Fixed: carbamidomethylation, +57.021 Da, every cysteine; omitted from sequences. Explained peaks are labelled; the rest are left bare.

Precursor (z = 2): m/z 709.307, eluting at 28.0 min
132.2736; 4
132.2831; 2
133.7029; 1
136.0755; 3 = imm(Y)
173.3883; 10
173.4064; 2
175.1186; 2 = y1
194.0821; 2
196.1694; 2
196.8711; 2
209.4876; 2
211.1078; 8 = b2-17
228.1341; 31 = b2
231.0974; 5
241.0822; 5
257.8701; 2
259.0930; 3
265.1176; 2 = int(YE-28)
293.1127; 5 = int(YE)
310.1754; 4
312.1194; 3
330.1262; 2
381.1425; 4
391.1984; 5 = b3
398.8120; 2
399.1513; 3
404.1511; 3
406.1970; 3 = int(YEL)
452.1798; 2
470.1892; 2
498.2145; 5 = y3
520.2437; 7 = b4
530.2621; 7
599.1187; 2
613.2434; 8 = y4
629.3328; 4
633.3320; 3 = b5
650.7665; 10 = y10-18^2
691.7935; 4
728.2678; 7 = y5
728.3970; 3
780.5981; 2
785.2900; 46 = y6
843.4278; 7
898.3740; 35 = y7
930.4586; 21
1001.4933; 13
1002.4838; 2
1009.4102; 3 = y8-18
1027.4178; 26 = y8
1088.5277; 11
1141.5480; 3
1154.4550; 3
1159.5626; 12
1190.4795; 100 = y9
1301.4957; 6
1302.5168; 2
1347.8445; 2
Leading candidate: VQYELGDDCYR (confidence 99%)
Modifications: only the fixed ones | Protein: Methyltransferase domain-containing protein (FEAC_09400, A0A0D8FVC2) | Position in protein: 265-275 | Measured neutral mass: 1416.599 Da | Order not shown by the fragments: V1-Q2, C9-Y10

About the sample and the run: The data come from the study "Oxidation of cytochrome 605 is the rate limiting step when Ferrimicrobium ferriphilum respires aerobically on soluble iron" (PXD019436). The sample was taken from Ferrimicrobium acidiphilum DSM 19497. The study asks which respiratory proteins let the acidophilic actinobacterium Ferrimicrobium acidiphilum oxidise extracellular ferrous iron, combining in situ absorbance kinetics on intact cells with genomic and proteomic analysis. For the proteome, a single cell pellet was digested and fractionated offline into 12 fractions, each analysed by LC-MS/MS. The sample: run type: fraction series; strain: DSM 19497; material: cells; fraction: basic reverse phase fraction 04. Peptides were generated by digestion with trypsin. Precursors were fragmented using HCD; instrument: Orbitrap Fusion.